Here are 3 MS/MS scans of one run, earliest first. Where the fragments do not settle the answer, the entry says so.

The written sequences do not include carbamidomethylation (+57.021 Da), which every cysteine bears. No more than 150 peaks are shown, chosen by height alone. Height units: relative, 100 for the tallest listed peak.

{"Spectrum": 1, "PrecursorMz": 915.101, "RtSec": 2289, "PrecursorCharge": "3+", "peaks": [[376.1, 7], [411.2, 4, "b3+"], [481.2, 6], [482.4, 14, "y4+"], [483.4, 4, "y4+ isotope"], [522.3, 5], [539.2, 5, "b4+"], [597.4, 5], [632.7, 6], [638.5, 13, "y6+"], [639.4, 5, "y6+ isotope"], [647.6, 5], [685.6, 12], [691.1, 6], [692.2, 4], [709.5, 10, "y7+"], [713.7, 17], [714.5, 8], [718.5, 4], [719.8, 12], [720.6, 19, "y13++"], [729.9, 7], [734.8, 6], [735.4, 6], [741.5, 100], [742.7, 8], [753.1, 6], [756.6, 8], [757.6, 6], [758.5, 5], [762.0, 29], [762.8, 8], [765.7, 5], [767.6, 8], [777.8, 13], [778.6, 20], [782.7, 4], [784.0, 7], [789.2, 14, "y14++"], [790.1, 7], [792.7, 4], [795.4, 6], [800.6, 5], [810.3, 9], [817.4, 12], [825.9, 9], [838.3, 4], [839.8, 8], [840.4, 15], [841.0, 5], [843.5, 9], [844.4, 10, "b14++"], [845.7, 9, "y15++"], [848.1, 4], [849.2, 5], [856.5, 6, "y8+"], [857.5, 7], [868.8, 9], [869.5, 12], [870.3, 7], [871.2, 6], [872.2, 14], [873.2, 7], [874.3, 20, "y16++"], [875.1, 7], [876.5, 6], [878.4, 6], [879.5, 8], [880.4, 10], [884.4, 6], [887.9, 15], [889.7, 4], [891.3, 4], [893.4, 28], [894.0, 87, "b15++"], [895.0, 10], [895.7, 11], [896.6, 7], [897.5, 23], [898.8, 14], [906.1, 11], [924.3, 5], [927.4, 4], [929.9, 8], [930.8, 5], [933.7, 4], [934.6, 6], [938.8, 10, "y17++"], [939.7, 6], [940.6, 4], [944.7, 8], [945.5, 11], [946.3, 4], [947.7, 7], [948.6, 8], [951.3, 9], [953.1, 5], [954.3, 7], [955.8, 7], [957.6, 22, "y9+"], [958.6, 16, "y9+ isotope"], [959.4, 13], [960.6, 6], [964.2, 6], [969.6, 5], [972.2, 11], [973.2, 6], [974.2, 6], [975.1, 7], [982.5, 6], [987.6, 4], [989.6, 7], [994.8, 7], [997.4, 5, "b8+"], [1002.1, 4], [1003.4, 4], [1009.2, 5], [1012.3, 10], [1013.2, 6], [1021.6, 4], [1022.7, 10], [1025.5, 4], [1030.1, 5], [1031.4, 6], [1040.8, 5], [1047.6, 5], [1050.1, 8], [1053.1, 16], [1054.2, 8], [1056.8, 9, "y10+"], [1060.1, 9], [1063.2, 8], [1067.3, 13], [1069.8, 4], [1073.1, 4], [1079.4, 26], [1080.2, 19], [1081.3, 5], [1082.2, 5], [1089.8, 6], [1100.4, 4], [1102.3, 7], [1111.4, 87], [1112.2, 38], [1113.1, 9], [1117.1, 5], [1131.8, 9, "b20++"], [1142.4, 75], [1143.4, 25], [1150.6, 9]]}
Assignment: CSYQPTMEGIHM[Oxidation]VHVTFAGVPIPR (confidence 0.70)
Observed mass: 2742.281 Da

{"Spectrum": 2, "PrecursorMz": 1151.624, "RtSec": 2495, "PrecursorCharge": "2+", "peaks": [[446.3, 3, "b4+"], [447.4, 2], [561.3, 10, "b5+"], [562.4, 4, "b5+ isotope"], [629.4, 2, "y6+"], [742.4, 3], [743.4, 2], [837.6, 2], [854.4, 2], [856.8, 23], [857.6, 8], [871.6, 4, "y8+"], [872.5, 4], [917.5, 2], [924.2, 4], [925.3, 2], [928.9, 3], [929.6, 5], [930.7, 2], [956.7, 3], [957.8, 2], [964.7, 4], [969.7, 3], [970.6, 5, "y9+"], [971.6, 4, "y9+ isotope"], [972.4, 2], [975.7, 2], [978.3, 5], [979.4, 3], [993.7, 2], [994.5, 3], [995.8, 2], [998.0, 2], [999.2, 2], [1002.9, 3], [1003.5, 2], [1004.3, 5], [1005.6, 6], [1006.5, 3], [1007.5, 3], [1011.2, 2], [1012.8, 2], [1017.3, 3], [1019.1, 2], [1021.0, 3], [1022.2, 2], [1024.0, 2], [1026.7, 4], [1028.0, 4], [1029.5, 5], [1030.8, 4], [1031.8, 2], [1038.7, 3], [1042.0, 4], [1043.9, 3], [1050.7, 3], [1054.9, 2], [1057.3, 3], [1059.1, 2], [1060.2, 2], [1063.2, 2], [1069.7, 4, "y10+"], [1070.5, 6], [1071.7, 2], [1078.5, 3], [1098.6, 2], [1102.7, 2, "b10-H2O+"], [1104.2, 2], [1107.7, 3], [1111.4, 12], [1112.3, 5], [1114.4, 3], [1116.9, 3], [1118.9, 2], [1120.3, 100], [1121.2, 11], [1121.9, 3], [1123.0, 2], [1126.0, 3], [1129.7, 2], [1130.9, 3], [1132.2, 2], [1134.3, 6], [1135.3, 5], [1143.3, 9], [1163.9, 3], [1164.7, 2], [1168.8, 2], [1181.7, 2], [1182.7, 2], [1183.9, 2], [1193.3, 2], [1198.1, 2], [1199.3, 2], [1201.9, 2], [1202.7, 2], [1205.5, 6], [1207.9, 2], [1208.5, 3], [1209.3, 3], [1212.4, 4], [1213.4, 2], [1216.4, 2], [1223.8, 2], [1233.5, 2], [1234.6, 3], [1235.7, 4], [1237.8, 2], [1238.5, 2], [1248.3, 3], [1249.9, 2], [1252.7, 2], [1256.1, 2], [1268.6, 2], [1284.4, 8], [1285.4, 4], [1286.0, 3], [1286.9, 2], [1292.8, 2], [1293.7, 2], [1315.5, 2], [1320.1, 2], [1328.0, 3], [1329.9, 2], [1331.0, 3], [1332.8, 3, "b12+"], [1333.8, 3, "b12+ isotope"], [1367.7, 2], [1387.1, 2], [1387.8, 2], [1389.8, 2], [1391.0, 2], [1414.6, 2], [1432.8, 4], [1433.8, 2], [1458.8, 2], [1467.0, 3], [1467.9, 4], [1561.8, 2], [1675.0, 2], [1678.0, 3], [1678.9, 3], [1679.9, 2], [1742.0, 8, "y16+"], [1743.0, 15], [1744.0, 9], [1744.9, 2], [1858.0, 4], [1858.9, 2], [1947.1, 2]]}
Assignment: KAVFN[Deamidated]GLNQM[Oxidation]IVVELGTNPLK (confidence 0.95)
Modified residues: deamidation on N5 and oxidation on M10; Observed mass: 2301.233 Da; Order taken from the database: K1-F4, G6-I11, E14-L15, G16-K21

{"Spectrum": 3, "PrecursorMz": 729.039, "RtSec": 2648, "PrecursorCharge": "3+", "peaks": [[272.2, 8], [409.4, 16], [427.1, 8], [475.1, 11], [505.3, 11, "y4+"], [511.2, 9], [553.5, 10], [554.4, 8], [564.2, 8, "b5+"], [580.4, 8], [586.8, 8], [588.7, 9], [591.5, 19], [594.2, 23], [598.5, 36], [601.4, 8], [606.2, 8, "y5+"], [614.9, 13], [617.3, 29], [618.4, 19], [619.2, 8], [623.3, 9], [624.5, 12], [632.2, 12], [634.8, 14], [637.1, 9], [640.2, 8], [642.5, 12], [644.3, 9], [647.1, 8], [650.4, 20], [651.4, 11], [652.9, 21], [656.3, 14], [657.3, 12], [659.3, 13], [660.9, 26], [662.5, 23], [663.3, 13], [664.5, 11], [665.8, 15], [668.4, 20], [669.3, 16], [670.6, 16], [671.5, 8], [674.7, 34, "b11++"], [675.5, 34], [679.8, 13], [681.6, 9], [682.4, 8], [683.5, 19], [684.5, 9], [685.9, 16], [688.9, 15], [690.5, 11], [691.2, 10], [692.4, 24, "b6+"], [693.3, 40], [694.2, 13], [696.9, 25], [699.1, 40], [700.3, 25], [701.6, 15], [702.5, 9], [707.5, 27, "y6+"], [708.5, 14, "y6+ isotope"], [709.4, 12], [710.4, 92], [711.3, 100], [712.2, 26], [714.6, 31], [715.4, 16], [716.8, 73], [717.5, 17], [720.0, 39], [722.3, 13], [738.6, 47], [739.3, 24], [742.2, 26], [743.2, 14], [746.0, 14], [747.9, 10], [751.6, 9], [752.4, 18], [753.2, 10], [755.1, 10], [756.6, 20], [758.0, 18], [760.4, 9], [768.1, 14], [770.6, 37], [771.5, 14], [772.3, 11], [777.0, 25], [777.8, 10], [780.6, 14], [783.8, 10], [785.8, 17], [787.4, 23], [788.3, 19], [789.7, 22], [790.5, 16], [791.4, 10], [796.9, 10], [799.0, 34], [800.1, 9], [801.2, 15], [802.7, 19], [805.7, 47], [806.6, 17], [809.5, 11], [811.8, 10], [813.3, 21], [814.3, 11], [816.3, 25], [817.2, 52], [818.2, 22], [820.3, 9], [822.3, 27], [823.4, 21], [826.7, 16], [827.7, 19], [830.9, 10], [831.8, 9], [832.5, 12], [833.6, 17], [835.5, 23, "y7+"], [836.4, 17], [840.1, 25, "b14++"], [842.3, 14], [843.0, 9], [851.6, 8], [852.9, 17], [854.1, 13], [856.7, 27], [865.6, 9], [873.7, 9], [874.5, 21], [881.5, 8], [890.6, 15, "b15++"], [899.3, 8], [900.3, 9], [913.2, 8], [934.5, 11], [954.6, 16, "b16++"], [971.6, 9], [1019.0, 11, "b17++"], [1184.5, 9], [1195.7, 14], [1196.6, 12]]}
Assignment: LEALHQLWDELQTTTQEK picked at isotope +2 (confidence 0.99)
Modified residues: none; Observed mass: 2184.095 Da (M+2 peak); Order taken from the database: L1-H5, L7-L11

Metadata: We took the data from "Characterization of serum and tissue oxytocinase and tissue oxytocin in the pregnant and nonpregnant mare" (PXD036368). Taxonomy: Equus caballus. The study characterizes oxytocinase (LNPEP) and oxytocin (OXT) in mares across reproductive states and tissues. For LC-MS/MS, SDS-PAGE gel bands at the expected molecular weights of LNPEP (about 115-150 kDa) and OXT (about 10-17 kDa) were excised from equine tissue extracts to confirm protein identity. Digestion protease: trypsin. The spectra were recorded on Orbitrap Fusion. Low-resolution MS/MS; allow 0.5 m/z on fragment masses.